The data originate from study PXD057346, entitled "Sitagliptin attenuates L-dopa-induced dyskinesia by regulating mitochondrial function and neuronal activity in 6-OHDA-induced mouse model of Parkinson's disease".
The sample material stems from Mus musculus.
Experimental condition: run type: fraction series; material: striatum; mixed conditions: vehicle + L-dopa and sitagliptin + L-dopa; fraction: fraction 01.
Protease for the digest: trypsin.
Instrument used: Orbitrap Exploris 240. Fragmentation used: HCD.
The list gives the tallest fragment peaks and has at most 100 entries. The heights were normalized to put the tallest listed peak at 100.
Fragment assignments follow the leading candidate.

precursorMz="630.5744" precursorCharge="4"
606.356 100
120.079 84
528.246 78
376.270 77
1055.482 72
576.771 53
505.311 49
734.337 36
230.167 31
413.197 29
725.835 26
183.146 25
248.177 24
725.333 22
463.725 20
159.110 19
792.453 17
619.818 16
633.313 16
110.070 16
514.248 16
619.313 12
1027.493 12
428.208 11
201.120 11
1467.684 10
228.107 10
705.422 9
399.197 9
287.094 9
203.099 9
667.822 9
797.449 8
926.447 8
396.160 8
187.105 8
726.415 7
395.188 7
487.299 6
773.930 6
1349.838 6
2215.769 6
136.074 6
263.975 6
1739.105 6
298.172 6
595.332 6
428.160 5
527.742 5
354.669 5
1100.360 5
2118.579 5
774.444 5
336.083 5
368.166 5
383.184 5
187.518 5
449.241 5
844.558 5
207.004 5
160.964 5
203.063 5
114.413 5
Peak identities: 376.270: y_1 | 505.311: y_2 | 606.356: y_3 | 705.422: y_4 | 792.453: y_5 | 428.208: b_5^2 | 926.447: b_6 | 463.725: b_6^2 | 1055.482: b_7 | 528.246: b_7^2 | 576.771: b_8^2 | 633.313: b_9^2 | 1467.684: b_11 | 734.337: b_11^2 | 487.299: y_2-H2O | 774.444: y_5-H2O | 667.822: b_10-H2O^2 | 725.333: b_11-H2O^2 | 1027.493: a_7 | 159.110: int SV-CO | 187.105: int SV | 201.120: int IS | 203.063: int SD | 298.172: int PIS | 413.197: int PISD | 110.070: imm. H | 120.079: imm. F | 230.167: whole tag | 725.835: b_11-H2O^2 iso1
Sequence: [TMT6plex]-Q[Ammonia-loss]FHETAEPISDFLSVTEK[TMT6plex]
Estimated probability: 70%
Other contenders: none of these 30%